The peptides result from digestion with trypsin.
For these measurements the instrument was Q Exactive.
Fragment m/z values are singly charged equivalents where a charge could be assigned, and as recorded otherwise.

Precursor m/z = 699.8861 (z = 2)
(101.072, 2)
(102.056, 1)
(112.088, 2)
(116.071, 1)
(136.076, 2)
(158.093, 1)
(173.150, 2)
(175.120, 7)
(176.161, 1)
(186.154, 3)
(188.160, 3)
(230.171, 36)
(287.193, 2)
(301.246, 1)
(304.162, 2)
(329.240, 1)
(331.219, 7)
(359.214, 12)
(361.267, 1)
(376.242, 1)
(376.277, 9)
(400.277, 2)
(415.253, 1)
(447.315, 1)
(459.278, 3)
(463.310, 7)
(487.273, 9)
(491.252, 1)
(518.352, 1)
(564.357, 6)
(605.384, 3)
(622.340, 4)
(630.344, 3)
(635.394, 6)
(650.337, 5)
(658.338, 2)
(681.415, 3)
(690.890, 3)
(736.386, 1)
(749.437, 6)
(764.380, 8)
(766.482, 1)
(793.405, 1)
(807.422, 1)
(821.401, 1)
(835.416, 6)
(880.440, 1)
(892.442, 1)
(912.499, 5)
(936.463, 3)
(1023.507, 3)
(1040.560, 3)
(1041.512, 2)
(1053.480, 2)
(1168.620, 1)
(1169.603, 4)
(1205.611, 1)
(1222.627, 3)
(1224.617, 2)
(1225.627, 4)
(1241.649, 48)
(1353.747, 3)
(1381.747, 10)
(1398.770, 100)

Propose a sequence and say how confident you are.
[+229.1629]-EQYNATSK[+229.1629]
Confidence in the match: firm, 99%
Runners-up: n/a

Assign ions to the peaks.
376.277 -> y1; 463.310 -> y2; 564.357 -> y3; 635.394 -> y4; 749.437 -> y5; 912.499 -> y6; 1040.560 -> y7; 359.214 -> b1; 487.273 -> b2; 650.337 -> b3; 764.380 -> b4; 835.416 -> b5; 936.463 -> b6; 331.219 -> a1; 459.278 -> a2; 622.340 -> a3; 736.386 -> a4; 807.422 -> a5; 1398.770 -> p; 101.072 -> immonium Q; 102.056 -> immonium E; 136.076 -> immonium Y; 230.171 -> whole tag

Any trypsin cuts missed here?
The peptide contains none.